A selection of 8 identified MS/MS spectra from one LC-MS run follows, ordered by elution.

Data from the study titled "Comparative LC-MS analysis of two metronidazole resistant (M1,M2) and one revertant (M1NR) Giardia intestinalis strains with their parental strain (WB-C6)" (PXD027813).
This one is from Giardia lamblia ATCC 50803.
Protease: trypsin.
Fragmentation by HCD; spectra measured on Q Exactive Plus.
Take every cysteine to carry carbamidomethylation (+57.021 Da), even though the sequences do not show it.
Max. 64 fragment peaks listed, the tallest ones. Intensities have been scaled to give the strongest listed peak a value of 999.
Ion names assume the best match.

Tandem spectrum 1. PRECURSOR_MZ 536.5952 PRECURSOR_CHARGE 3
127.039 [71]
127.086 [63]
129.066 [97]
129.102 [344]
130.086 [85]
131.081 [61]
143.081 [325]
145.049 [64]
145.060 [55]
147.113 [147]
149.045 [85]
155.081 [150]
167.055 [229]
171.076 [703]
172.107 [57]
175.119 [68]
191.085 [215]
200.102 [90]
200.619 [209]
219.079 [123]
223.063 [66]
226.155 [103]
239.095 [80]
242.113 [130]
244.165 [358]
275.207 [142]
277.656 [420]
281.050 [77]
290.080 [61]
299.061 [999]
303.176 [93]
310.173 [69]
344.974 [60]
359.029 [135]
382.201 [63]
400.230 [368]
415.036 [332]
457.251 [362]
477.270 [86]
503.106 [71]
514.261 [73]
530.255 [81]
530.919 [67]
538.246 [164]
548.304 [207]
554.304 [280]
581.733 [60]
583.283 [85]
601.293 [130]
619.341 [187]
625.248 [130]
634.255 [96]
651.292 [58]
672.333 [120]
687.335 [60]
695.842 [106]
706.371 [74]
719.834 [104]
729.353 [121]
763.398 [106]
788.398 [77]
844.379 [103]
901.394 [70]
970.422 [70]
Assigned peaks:
129.10: y1-H2O
130.09: y1-NH3
147.11: y1
275.21: y2
310.17: y6++
382.20: y8++
477.27: y4
514.26: b4
530.26: precursor-H2O+++
548.30: y5
583.28: b5-H2O
601.29: b5
619.34: y6
672.33: b6
706.37: y7
729.35: b7
763.40: y8
844.38: b8
901.39: b9
970.42: b10-H2O
Ranking:
1. ERLDSAGDGSAASDKK as its M+1 isotope (secure)
Modified residues: none
Chemical formula: C63H107N21O28
Backbone bonds with an ion: 11 of 15

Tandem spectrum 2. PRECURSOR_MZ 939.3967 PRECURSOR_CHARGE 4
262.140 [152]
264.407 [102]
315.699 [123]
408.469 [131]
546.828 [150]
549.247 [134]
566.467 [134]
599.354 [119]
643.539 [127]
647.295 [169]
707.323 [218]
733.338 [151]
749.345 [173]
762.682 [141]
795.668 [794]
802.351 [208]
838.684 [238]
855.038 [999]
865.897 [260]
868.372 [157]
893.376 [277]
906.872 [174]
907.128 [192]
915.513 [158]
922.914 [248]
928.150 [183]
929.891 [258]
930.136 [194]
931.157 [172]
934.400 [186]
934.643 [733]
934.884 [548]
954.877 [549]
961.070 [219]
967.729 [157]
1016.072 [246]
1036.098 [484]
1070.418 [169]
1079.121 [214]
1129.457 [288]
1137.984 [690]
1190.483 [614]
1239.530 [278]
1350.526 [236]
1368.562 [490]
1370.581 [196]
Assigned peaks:
262.14: y2
549.25: y5
647.30: b7
707.32: y7
795.67: b22+++
838.68: b23+++
855.04: y23+++
865.90: y16++
893.38: y24+++
922.91: y17++
934.40: precursor-H2O++++
934.64: precursor-NH3++++
954.88: b18++
1016.07: b28+++
1036.10: y28+++
1129.46: y21-NH3++
1137.98: y21++
1190.48: b12
1239.53: y12
1350.53: b13
1368.56: y13
Ranking:
1. GASSTDKPESDDCKGEEDNPHKESTTQDSASEADK as its M+2 isotope (probable)
Modified residues: only the fixed ones
Chemical formula: C146H230N44O70S
Backbone bonds with an ion: 12 of 34

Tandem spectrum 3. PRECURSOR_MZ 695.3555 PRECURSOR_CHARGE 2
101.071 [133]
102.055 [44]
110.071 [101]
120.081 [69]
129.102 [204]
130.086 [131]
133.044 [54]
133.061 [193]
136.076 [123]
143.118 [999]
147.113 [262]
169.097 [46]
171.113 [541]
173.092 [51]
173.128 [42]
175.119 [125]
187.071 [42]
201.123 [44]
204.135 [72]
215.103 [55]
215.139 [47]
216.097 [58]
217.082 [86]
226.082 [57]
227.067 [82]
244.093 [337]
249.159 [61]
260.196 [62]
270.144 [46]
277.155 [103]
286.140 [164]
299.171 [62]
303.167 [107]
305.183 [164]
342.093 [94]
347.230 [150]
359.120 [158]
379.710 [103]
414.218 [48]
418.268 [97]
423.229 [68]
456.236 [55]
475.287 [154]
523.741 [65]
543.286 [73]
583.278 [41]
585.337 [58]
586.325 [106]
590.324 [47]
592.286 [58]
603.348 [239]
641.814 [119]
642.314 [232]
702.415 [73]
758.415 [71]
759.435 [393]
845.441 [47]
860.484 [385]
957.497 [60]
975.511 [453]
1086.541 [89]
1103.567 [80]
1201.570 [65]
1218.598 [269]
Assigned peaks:
101.07: Imm-Q
129.10: y1-H2O
130.09: y1-NH3
143.12: a2
147.11: y1
171.11: b2
173.13: int(SI-CO)
201.12: int(SI)
215.10: int(VD)
216.10: int(QS)
217.08: int(DT)
244.09: int(DQ)
260.20: y2
286.14: b3
347.23: y3
359.12: int(DQD)
475.29: y4
543.29: y10-H2O++
585.34: y5-H2O
586.33: y5-NH3
603.35: y5
702.42: y6
759.44: y7
860.48: y8
957.50: y9-H2O
975.51: y9
1086.54: y10-NH3
1103.57: y10
1201.57: y11-NH3
1218.60: y11
Ranking:
1. AVDQDTGVQQSIK as its M+1 isotope (secure)
Modified residues: none
Chemical formula: C57H97N17O23
Backbone bonds with an ion: 11 of 12

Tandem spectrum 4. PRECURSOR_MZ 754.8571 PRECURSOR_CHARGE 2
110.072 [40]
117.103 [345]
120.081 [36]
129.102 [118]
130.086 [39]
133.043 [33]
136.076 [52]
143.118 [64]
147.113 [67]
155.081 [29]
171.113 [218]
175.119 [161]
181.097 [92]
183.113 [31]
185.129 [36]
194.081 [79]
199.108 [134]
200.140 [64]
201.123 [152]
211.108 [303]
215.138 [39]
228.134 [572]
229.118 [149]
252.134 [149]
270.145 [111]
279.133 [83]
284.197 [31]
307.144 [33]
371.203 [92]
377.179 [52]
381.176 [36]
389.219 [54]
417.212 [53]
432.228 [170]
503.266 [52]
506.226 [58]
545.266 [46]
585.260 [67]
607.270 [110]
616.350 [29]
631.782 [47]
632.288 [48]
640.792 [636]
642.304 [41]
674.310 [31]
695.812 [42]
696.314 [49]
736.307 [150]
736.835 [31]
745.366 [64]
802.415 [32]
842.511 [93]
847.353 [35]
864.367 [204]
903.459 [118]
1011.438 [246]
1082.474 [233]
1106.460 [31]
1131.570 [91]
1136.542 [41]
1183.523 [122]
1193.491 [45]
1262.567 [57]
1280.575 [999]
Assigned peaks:
120.08: Imm-F
171.11: int(PT-CO)
175.12: y1
181.10: int(PT-H2O)
199.11: int(PT)
200.14: a2
211.11: b2-NH3
228.13: b2
252.13: int(PTA-H2O)
270.15: int(PTA)
377.18: y3
417.21: int(PTAF)
506.23: int(FQET)
607.27: y5
631.78: y11-H2O++
632.29: y11-H2O++ isotope
640.79: y11++
674.31: int(PTAFQE)
695.81: y12-H2O++
696.31: y12-NH3++
736.31: y6
864.37: y7
1011.44: y8
1082.47: y9
1183.52: y10
1262.57: y11-H2O
1280.58: y11
Ranking:
1. VQPTAFQETESDR as its M+1 isotope (secure)
Modified residues: none
Chemical formula: C63H98N18O25
Backbone bonds with an ion: 9 of 12

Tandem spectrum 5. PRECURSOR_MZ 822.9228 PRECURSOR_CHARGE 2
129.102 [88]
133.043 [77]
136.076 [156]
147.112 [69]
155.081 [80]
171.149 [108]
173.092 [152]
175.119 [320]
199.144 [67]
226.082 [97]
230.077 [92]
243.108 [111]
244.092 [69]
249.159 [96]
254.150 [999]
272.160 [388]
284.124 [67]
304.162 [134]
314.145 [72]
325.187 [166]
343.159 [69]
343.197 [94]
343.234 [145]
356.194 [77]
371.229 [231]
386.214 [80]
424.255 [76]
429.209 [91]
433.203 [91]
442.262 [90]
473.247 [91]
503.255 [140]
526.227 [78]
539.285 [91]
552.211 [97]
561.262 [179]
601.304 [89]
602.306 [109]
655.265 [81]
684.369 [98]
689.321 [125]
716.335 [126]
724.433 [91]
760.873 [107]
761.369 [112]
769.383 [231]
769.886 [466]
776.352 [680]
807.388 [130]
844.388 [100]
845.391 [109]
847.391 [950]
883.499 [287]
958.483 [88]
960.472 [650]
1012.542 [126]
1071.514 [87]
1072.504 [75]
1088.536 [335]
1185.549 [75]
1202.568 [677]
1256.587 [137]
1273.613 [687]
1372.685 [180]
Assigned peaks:
155.08: b2-H2O
171.15: int(VV-CO)
173.09: b2
175.12: y1
199.14: int(VV)
243.11: int(NQ)
254.15: b3-H2O
272.16: b3
304.16: y2
314.15: int(ANQ)
343.23: a4
356.19: int(NQL)
371.23: b4
424.26: b5-H2O
433.20: y3
442.26: b5
539.29: b6-NH3
561.26: y4
684.37: b7
689.32: y5
776.35: y6
847.39: y7
960.47: y8
1071.51: y9-NH3
1088.54: y9
1185.55: y10-NH3
1202.57: y10
1256.59: y11-NH3
1273.61: y11
1372.69: y12
Ranking:
1. ATVVANQLASQQEER as its M+1 isotope (secure)
Modified residues: none
Chemical formula: C67H114N22O26
Backbone bonds with an ion: 13 of 14

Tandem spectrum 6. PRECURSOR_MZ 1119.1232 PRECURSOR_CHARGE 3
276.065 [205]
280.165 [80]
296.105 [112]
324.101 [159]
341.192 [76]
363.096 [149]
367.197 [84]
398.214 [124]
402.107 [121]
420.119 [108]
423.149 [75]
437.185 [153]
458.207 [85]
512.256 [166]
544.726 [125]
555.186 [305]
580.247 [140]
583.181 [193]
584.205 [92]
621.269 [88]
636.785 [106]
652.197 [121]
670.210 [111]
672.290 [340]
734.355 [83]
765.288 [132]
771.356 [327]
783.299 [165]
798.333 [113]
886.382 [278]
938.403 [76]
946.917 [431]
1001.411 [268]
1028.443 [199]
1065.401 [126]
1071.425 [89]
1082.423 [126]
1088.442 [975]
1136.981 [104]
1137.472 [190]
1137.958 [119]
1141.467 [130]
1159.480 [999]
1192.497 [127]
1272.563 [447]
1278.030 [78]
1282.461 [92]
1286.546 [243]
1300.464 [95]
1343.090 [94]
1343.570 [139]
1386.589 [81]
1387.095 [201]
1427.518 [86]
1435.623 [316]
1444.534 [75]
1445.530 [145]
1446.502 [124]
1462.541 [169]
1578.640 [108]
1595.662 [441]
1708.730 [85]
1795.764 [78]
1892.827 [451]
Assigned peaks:
276.07: b2
296.11: int(CY-CO)
324.10: int(CY)
341.19: y3
363.10: b3
398.21: y4
402.11: b4-H2O
420.12: b4
423.15: int(DSGY)
437.19: int(ICY)
458.21: int(PSIC)
512.26: y5
544.73: y10++
555.19: a5
580.25: y11++
583.18: b5
621.27: int(PSICY)
636.79: y12++
652.20: b6-H2O
670.21: b6
672.29: y6
734.36: int(PSICYL)
765.29: b7-H2O
771.36: y7
783.30: b7
798.33: y14++
886.38: y8
938.40: y17-NH3++
946.92: y17++
1001.41: y9
1028.44: y18++
1065.40: b10-NH3
1071.43: y10-NH3
1082.42: b10
1088.44: y10
1136.98: y20++
1141.47: y11-H2O
1159.48: y11
1192.50: y21-NH3++
1272.56: y12
1278.03: y23-NH3++
1282.46: b12-NH3
1286.55: y23++
1343.09: y24++
1386.59: y25++
1387.10: y25++ isotope
1435.62: y13
1444.53: b13-H2O
1445.53: b13-H2O isotope
1462.54: b13
1578.64: y14-NH3
1595.66: y14
1708.73: y15
1795.76: y16
1892.83: y17
Ranking:
1. CDSGYSLGNQGCYPSICYLASDDVCNGHGK as its M+1 isotope (secure)
Modified residues: only the fixed ones
Chemical formula: C137H204N40O51S4
Backbone bonds with an ion: 23 of 29

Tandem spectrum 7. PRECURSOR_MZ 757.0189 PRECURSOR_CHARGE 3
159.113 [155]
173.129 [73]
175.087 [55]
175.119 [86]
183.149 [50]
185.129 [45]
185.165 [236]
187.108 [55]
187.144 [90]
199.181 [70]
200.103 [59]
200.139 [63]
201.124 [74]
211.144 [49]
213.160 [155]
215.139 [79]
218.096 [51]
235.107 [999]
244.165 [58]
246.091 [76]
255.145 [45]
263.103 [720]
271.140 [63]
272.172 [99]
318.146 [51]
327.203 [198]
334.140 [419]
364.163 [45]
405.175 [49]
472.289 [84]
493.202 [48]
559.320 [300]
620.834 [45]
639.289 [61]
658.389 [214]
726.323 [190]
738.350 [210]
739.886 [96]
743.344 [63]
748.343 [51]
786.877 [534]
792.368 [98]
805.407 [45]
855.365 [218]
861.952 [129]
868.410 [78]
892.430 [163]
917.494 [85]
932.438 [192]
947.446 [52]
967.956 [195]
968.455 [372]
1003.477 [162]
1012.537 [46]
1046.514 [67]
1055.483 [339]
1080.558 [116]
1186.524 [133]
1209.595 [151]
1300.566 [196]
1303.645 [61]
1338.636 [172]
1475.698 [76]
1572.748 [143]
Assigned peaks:
159.11: int(VS-CO)
173.13: int(SL-CO)
175.12: y1
183.15: int(LP-CO)
187.11: int(VS)
200.10: int(AAG)
201.12: int(SL)
211.14: int(LP)
235.11: a2
255.15: y2-NH3
263.10: b2
271.14: int(AAGA)
272.17: y2
334.14: b3
364.16: int(PHE)
405.18: b4
472.29: y4
493.20: int(PHEE)
559.32: y5
658.39: y6
738.35: y12++
786.88: y13++
855.37: b15++
868.41: y14++
917.49: y8
932.44: y16++
967.96: y17++
968.46: y17++ isotope
1003.48: y18++
1080.56: y9
1209.60: y10
1338.64: y11
1475.70: y12
1572.75: y13
Ranking:
1. DFAAGAYPHEEYCVVSSLPR as its M+1 isotope (secure)
Modified residues: only the fixed ones
Chemical formula: C101H146N26O32S
Backbone bonds with an ion: 15 of 19

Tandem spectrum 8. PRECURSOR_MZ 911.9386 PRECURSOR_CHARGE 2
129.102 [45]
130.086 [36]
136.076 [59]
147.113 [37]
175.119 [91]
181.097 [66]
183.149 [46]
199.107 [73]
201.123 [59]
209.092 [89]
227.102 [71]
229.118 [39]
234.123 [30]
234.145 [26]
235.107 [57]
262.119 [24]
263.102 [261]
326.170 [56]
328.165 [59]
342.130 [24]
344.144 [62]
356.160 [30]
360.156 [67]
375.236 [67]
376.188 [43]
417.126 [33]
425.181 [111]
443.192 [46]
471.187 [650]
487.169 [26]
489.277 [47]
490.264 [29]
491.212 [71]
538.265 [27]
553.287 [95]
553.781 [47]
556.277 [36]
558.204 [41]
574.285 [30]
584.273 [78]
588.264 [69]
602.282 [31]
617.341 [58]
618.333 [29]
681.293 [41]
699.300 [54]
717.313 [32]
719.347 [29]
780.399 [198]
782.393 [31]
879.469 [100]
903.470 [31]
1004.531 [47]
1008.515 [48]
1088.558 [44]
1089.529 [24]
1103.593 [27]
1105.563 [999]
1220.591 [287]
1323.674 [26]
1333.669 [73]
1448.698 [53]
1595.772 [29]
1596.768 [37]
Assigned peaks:
136.08: Imm-Y
175.12: y1
199.11: a2
201.12: int(TV)
209.09: b2-H2O
227.10: b2
229.12: int(DL)
235.11: int(FD-CO)
263.10: int(FD)
326.17: int(LDP)
342.13: int(DPE)
344.14: int(DLD)
356.16: b3-H2O
360.16: int(PFD)
375.24: y3
376.19: int(FDL)
471.19: b4-H2O
489.28: y4
491.21: int(FDLD)
553.29: y9++
574.29: a5
584.27: b5-H2O
588.26: int(PFDLD)
602.28: b5
617.34: y5
699.30: b6-H2O
717.31: b6
780.40: y6
879.47: y7
1008.52: y8
1105.56: y9
1220.59: y10
1333.67: y11
1448.70: y12
1595.77: y13
1596.77: y13 isotope
Ranking:
1. EPFDLDPEVYQNTVR as its M+1 isotope (secure)
Modified residues: none
Chemical formula: C81H120N20O28
Backbone bonds with an ion: 12 of 14